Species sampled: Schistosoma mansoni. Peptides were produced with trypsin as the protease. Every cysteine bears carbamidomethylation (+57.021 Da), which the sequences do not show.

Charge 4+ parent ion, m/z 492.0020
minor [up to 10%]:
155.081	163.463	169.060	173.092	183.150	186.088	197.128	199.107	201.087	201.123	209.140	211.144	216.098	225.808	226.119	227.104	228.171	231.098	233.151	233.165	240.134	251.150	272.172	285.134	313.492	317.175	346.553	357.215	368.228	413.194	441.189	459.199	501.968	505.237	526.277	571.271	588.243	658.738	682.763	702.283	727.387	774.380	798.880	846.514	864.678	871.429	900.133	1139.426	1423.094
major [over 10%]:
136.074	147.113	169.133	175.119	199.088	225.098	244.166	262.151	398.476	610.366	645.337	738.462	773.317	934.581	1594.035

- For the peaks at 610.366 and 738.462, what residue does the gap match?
  Delta = 128.096; match: lysine (K) (residue mass 128.095).

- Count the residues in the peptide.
  17 residues in total.

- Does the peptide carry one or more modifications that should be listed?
  Negative.

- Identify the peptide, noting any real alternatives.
  HSSFENAEEPVKPQLPR, firm, 99%

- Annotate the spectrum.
  y5 = 610.366; y6 = 738.462; y1 = 175.119; y8 = 934.581; b2 = 225.098; b7 = 773.317; b4 = 459.199; b4-H2O = 441.189; b6 = 702.283; y2 = 272.172; b5 = 588.243; y3-NH3 = 368.228

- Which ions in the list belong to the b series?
  b2, b4, b5, b6 and b7.

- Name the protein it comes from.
  Putative fh1/fh2 domains-containing protein (Formin homolog overexpressed in spleen) (Fhos) (A0A5K4ETQ4), residues 709 to 725 (shared; other genes: 5).

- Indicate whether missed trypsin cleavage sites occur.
  Zero missed sites.

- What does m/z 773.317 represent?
  At m/z 773.317 the ion is b7, which denotes the first 7 residues (HSSFENA), charge 1+.